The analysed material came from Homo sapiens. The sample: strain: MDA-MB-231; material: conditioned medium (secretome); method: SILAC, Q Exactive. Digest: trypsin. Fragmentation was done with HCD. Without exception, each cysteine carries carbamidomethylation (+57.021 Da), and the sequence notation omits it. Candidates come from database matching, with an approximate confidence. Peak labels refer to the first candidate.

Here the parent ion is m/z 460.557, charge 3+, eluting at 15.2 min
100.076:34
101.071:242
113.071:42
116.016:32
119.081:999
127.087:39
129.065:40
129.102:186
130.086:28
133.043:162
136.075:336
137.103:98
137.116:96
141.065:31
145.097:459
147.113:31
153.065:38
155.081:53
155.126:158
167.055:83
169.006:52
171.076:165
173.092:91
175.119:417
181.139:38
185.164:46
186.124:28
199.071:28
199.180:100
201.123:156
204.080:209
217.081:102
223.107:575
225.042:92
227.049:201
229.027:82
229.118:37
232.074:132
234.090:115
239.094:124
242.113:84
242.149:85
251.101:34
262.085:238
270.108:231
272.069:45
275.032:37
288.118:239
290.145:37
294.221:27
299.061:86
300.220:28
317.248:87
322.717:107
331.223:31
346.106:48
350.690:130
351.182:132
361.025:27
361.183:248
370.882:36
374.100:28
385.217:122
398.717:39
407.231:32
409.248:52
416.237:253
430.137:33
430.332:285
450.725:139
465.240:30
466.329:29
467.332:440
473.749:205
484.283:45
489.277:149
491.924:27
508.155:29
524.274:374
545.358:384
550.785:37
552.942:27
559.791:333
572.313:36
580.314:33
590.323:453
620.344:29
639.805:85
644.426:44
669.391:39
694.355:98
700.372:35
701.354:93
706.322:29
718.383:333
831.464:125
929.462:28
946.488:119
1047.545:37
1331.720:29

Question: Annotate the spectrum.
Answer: 175.119 = y1+ +R; 290.145 = y2+ +D; 361.183 = y3+ +A; 489.277 = y4+ +K; 590.323 = y5+ +T; 718.383 = y6+ +Q; 831.464 = y7+ +L; 416.237 = y7++; 946.488 = y8+ +D; 473.749 = y8++; 1047.545 = y9+ +T; 524.274 = y9++; 559.791 = y10++ +A; 639.805 = y11++ +C; 262.085 = b2+ +TC; 572.313 = y5-H2O+; 700.372 = y6-H2O+; 701.354 = y6-NH3+; 350.690 = y6-H2O++; 351.182 = y6-NH3++; 407.231 = y7-H2O++; 929.462 = y8-NH3+; 465.240 = y8-NH3++; 550.785 = y10-H2O++; 234.090 = a2+; 270.108 = internal ATD-H2O; 288.118 = internal ATD; 101.071 = Q immonium; 133.043 = C(cam) immonium

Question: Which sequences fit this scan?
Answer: TCATDLQTKADR
Confidence: confident, 99%
Lower-ranked matches: none

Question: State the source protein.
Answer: 3'(2'),5'-bisphosphate nucleotidase 1 (BPNT1, O95861), residues 41 to 52.

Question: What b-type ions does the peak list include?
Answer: b2.